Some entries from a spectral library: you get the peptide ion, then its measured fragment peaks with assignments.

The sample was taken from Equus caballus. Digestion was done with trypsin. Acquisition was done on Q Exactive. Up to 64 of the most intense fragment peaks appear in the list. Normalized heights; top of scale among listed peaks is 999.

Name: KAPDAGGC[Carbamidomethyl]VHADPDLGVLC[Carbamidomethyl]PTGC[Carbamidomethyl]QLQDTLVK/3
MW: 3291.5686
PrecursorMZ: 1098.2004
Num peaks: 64
110.0720 168 imm(H)
129.1027 999 y1-H2O
130.0867 79 y1-NH3
131.1183 87
133.0435 157 imm(C(cam))
147.1132 142 y1
155.1184 67
183.1133 72 b2-NH3
199.1082 69 int PT
200.1399 166 b2
213.0874 291 int PD
246.1817 167 y2
270.1819 68 int LGV
274.1228 89 int LC[Carbamidomethyl]
284.1248 117 int APD
324.1311 78 int HAD
326.1721 90 int PDL
383.1931 121 int PDLG
412.2200 81 b4
416.1604 77 int C[Carbamidomethyl]PTG
460.3151 133 y4
482.2625 84 int PDLGV
490.7002 102
544.2190 100 int PTGC[Carbamidomethyl]Q
575.3416 110 y5
590.2659 192 b12 2+
596.7400 147
653.2830 88
657.3047 66 int PTGC[Carbamidomethyl]QL
680.3523 148 y12 2+
681.7906 135
696.3054 161 b14 2+
703.4001 122 y6
717.3207 68
752.8465 74 b15 2+
760.3655 75 y13 2+
767.8629 71
768.3058 116
781.3572 281 b16 2+
785.3654 87
794.3259 97
816.4825 136 y7
816.8932 105
817.3957 151
830.8922 205 b17 2+
856.3993 75 b9
865.3626 121
887.4346 96 b18 2+
900.3910 103
944.5403 74 y8
980.3912 281
993.4557 76 b10
1064.4982 101 b11
1104.5670 72 y9
1161.6008 125 y10
1179.5242 342 b12
1192.4650 68
1359.6970 627 y12
1362.5748 78
1363.5751 80
1391.5986 68 b14
1461.6394 68
1519.7300 170 y13
1632.8101 112 y14
Probability correct: 0.99

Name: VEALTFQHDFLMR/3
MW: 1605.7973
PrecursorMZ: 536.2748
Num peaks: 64
101.0715 201 imm(Q)
102.0556 286 imm(E)
110.0718 975 imm(H)
115.0871 88
120.0812 465 imm(F)
129.1024 103
136.0760 92
147.1131 99
157.1338 335 int AL-CO
158.0924 94 y1-NH3
165.1023 65
167.0557 230
173.0923 122 int EA-CO
175.1192 479 y1
183.0766 72 int EA-H2O
183.1130 76
185.1288 340 int AL
187.1443 74 int LT-CO
197.1286 82 int LT-H2O
201.0874 160 int EA
201.1237 999 a2
203.1030 69
215.1390 87 int LT
221.1287 357 int TF-CO
229.1186 478 b2
230.0960 73
239.0950 130
249.1233 89 int TF
253.0931 89 int HD
258.0906 93
268.1662 160 int ALT-H2O
272.1358 70
286.1765 145 int ALT
289.1340 65 y2-NH3
299.0621 606
300.1559 90 b3
306.1598 106 y2
344.9769 80
349.1403 160
359.0290 70
363.1378 207
402.2463 67
409.7034 150 y6 2+
415.0370 117
419.6795 72
432.2569 90
464.7272 113 y7-H2O 2+
465.2202 182 y7-NH3 2+
473.2838 169
566.3125 418 y4
586.3682 209
588.2086 80
597.7889 83 y9 2+
657.4049 621
681.3394 295 y5
699.3525 115
725.2654 124
770.4893 205
818.3989 478 y6
907.5471 69
929.4308 118 y7-NH3
946.4564 197 y7
1093.5239 157 y8
1194.5784 118 y9
Probability correct: 0.99

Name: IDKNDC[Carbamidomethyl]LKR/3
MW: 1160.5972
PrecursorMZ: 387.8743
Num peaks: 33
110.0718 222
127.0869 81
129.1026 999
167.0561 121
167.0931 84
175.1194 555 y1
184.1082 77
195.0882 121
209.0927 177
223.0640 141
225.0427 95
226.1190 254
244.1294 99
285.0103 302
299.0621 159
303.2141 88 y2
304.1620 42
355.0704 548
373.0817 84
416.2981 67 y3
434.8757 39
446.7239 119
451.7172 41
467.2514 108 y7 2+
495.2496 104
516.2527 73 y8-NH3 2+
524.7650 117 y8 2+
572.2867 73
576.3282 189 y4
691.3558 228 y5
788.3753 85 y6-NH3
805.3986 442 y6
807.3976 70
Probability correct: 0.99

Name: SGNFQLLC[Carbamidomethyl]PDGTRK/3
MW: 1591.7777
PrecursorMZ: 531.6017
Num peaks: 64
101.0715 136 imm(Q)
110.0718 58
115.0871 62
116.0171 127
117.0664 248 a2
120.0813 748 imm(F)
127.0506 61 b2-H2O
129.1026 129 y1-H2O
130.0867 82 y1-NH3
131.1184 175
133.0434 903 imm(C(cam))
136.0760 122
145.0611 423 b2
147.1131 80 y1
165.1026 148
166.0866 177
172.0716 97 int GN
175.1196 104
183.1132 63
187.1445 265
196.1450 97
197.1290 112
199.1810 160 int LL-CO
213.0871 69 int PD
214.1554 125 int QL-CO
215.1394 126
217.0976 82
224.1398 79
227.1759 67 int LL
234.1244 140 int NF-CO
242.1504 93 int QL
245.0925 66
259.1043 332 b3
262.1194 81 int NF
273.1377 57
274.1211 153 int LC[Carbamidomethyl]
276.1348 312 int FQ
319.1412 101 int GNF
333.1888 299
337.1855 204 y6 2+
355.2346 74 int QLL
361.1516 79
373.1525 67
378.1774 61 a4
389.2191 76 int FQL
390.1783 58 int NFQ
406.1725 193 b4
417.2007 193 y7 2+
430.1730 74
461.2839 816 y4
517.2053 115 b5-NH3
545.2691 367
576.3114 196 y5
585.2678 59
585.8076 61 y10-NH3 2+
630.2852 80 b6-NH3
655.3552 93 y6-H2O
656.3369 82 y6-NH3
673.3640 999 y6
705.2993 115
818.3808 60
833.3940 379 y7
946.4783 204 y8
1059.5647 121 y9
Probability correct: 0.99

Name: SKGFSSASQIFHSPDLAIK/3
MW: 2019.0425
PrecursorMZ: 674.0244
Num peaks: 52
101.0717 44 imm(Q)
102.0557 26
105.0665 28
110.0719 219 imm(H)
120.0812 205 imm(F)
129.1026 999 y1-H2O
130.0866 135 y1-NH3
136.0760 45
141.1025 28
147.1131 191 y1
157.0612 24
157.1341 11
159.0768 22 int SA
163.0864 14
171.1131 40
175.1195 32
177.1024 60 int GF-CO
198.1240 42 b2-H2O
199.1081 22 b2-NH3
205.0975 33 int GF
213.0876 35 int PD
214.1192 30
216.0982 32 int SQ
216.1347 100 b2
225.0985 36 int HS
228.0982 41
244.1664 11
255.1457 26 b3-H2O
260.1972 67 y2
273.1564 18 b3
285.1357 31 int FH
300.1196 28 int SPD
326.1720 29 int PDL
331.2346 34 y3
361.1870 17
372.1684 11 int FHS
397.2085 34 int PDLA
440.7491 18 y8 2+
444.3190 50 y4
450.6458 13
484.2406 34
621.3036 25
656.4008 59 y6
702.3909 18
743.4312 70 y7
789.3742 17
802.3386 18
880.4894 49 y8
945.4512 19
1027.5593 45 y9
1149.5297 19
1355.7329 19 y12
Probability correct: 0.99